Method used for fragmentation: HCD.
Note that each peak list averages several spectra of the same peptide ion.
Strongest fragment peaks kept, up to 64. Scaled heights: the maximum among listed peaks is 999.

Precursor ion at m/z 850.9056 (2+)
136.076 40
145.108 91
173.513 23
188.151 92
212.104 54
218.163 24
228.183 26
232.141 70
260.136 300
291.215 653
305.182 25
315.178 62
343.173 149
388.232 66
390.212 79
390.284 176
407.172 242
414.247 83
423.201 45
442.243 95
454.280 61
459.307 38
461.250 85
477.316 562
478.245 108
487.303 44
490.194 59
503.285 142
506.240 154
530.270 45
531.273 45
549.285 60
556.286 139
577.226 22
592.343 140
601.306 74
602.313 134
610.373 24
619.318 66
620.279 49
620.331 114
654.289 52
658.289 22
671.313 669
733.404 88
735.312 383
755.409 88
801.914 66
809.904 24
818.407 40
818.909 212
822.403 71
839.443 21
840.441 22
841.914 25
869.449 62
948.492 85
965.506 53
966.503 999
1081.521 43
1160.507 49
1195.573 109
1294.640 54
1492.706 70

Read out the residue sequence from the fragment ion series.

The precursor has m/z 850.9056 and charge 2+, which gives a neutral mass of 1699.797 Da.

y ladder as read from the C-terminus, with water plus a proton (19.018) as the base:
y1 291.215: +272.197 = K(+144.10)
y2 390.284: +99.069 = V
y3 477.316: +87.032 = S
y4 592.343: +115.027 = D
y5 755.409: +163.066 = Y
y6 869.449: +114.040 = N
y7 966.503: +97.054 = P
y8 1081.521: +115.018 = D
y9 1195.573: +114.052 = N
y10 1294.640: +99.067 = V
Final y -> MH+: 406.16 = possibly D + M(+15.99), or M + M, after taking off the terminal +144.10 (order not shown)

In the b series, reading runs from the N-terminus and begins at a proton (1.007):
b1 260.136: +259.129 = D with the terminal +144.10
b2 407.172: +147.036 = M(+15.99)
b3 506.240: +99.068 = V
b4 620.279: +114.039 = N
b5 735.312: +115.033 = D

Sequence matched: (itraq4)-DM(ox)VNDPNYDSVK(itraq4) (theoretical mass 1699.797 Da).

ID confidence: firm, 99%
Peak assignments:
y1 291.22
y2 390.28
y3 477.32
y4 592.34
y5 755.41
y6 869.45
y7 966.50
y8 1081.52
y9 1195.57
y10 1294.64
b1 260.14
b2 407.17
b3 506.24
b4 620.28
b5 735.31
y3-H2O 459.31
y7-H2O 948.49
b2-CH4SO 343.17
b3-CH4SO 442.24
b4-CH4SO 556.29
b5-CH4SO 671.31
b9-CH4SO 1160.51
a1 232.14
a3 478.25
p-CH4SO++ 818.91
int(PN) 212.10
int(DPNY) 490.19
int(PNYDS) 577.23
Imm-Y 136.08
intact tag 145.11